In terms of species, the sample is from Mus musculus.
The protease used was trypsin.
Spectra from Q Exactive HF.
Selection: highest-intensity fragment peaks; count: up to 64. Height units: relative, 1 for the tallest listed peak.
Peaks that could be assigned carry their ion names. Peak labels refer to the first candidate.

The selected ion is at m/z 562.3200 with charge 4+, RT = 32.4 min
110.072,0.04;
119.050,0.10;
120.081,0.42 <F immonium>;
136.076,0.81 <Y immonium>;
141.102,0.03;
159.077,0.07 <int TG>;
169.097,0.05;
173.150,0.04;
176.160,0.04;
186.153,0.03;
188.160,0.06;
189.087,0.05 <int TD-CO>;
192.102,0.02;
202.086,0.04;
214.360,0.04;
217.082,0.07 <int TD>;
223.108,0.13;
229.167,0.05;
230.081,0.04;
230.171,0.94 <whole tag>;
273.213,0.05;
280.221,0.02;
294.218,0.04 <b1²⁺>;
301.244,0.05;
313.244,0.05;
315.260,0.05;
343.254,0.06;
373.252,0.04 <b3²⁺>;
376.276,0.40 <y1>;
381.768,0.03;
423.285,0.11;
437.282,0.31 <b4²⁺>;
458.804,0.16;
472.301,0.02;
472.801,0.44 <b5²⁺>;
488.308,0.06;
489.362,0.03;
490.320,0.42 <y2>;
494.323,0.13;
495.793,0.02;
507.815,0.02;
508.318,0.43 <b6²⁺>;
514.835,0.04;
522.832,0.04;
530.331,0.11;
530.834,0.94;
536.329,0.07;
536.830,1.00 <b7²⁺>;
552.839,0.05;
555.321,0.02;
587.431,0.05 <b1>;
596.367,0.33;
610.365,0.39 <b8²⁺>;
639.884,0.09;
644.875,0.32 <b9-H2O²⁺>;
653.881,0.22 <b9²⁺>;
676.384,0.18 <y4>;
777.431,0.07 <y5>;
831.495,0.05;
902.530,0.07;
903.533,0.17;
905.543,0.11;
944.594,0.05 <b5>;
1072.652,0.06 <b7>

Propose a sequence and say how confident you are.
(+229.16)-K(+229.16)TGQAAGFSYTDANK(+229.16), probability 0.99

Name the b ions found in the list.
b1, b3, b4, b5, b6, b7, b8 and b9.

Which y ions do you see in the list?
y1, y2, y4 and y5.